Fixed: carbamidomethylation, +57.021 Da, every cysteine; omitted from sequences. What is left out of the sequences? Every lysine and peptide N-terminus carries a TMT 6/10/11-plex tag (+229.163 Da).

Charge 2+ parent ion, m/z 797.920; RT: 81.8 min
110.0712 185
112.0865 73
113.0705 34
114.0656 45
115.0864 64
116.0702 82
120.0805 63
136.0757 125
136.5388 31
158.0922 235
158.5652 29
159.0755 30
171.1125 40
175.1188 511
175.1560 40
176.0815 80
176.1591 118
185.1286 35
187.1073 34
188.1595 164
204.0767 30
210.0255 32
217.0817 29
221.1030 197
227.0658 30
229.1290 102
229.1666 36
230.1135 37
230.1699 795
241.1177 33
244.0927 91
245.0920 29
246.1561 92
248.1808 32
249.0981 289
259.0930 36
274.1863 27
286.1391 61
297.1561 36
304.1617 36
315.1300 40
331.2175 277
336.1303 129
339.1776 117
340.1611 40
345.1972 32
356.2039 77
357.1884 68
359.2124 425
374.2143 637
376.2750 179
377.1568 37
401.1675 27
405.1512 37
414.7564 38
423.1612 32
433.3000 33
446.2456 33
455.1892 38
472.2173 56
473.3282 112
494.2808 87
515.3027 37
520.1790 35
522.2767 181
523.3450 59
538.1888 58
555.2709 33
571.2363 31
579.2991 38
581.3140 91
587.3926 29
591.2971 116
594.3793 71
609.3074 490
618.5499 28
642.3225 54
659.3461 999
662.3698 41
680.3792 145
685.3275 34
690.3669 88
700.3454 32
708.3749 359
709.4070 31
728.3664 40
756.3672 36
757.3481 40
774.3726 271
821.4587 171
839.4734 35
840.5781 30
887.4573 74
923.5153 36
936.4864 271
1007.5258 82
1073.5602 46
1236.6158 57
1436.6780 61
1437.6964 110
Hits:
#1 EYSVLN(deam)AVDQAR	very high
Elemental formula: C66[13C]4H112N17[15N]O24
Calculated monoisotopic mass: 1593.8201 Da
Intensity explained: 67%
Backbone bonds with an ion: 10 of 11
Source protein: Utrophin (UTRN, P46939)
Organism: Homo sapiens
Neutral mass: 1593.825 Da
Order not fixed by the main ion series: V8-D9
Explained peaks: 112.0865: immonium R-NH3, 136.0757: immonium Y, 158.0922: y1-NH3, 171.1125: int. AV, 175.1188: y1, 187.1073: int. SV, 229.1290: y2-NH3, 230.1699: cleaved tag, 244.0927: int. DQ, 246.1561: y2, 286.1391: int. N(deam)AV, 315.1300: int. DQA, 331.2175: a1, 356.2039: y3-H2O, 357.1884: y3-NH3, 359.2124: b1, 374.2143: y3, 401.1675: int. N(deam)AVD, 472.2173: y4-NH3, 494.2808: a2, 522.2767: b2, 581.3140: a3, 591.2971: b3-H2O, 609.3074: b3, 642.3225: y6-NH3, 659.3461: y6, 680.3792: a4, 690.3669: b4-H2O, 708.3749: b4, 756.3672: y7-H2O, 757.3481: y7-NH3, 774.3726: y7, 821.4587: b5, 887.4573: y8, 936.4864: b6, 1007.5258: b7, 1073.5602: y10, 1236.6158: y11

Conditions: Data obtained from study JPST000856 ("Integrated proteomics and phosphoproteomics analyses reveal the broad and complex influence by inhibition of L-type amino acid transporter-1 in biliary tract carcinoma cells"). The origin of the sample is Homo sapiens. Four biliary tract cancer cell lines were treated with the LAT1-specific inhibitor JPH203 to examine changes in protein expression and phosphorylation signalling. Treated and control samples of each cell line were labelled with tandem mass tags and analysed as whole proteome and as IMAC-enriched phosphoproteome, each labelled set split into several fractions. Conditions of this sample: strain: KKU-213; material: biliary tract cancer cells; extract: whole proteome. For digestion, trypsin was used. The instrument used was Q Exactive.